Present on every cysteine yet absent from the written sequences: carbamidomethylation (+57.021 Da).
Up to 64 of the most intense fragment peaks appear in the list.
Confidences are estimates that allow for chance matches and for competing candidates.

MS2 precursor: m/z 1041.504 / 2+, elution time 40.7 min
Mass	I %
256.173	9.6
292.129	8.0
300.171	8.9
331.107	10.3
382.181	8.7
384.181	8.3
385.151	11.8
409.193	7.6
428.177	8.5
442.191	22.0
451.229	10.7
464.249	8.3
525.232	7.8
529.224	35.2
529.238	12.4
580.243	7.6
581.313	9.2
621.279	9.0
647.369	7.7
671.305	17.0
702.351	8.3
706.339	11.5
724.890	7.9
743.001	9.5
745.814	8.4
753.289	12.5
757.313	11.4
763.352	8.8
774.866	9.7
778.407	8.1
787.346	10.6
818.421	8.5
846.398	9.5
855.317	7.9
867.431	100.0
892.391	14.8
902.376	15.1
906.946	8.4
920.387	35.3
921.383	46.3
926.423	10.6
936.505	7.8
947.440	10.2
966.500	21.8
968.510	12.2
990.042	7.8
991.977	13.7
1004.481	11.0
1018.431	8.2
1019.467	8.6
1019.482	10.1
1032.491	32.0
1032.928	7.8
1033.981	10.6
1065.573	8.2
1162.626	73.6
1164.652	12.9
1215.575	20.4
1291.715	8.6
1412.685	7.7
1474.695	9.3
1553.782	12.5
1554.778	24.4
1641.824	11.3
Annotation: internal PQDS = 428.177 | b4+ = 442.191 | internal PQDSP = 525.232 | b5+ = 529.224 | y6+ = 671.305 | b7+ = 757.313 | b14++ = 774.866 | y8+ = 867.431 | b8-H2O+ = 902.376 | b8+ = 920.387 | y9+ = 966.500 | prec-H2O++ = 1032.491 | y10+ = 1065.573 | y11+ = 1162.626 | b11+ = 1215.575 | y14+ = 1553.782
Top candidate: TPQDSPMYPVVPVHLD[Dehydrated]GTF (prob. 45%) or TPQDSPMYPVVPVHLDGT[Dehydrated]F (prob. 45%)

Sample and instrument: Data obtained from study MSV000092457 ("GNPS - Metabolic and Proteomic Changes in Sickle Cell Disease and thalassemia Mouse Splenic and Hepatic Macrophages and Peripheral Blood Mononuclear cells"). Material from Mus musculus was analysed. Experimental condition: material: spleen macrophages; health: beta-thalassemia; genotype: Hbbth3/+ (heterozygous beta1/beta2 globin deletion). Proteins were cut into peptides with trypsin. Mass spectrometer used: timsTOF Pro 2.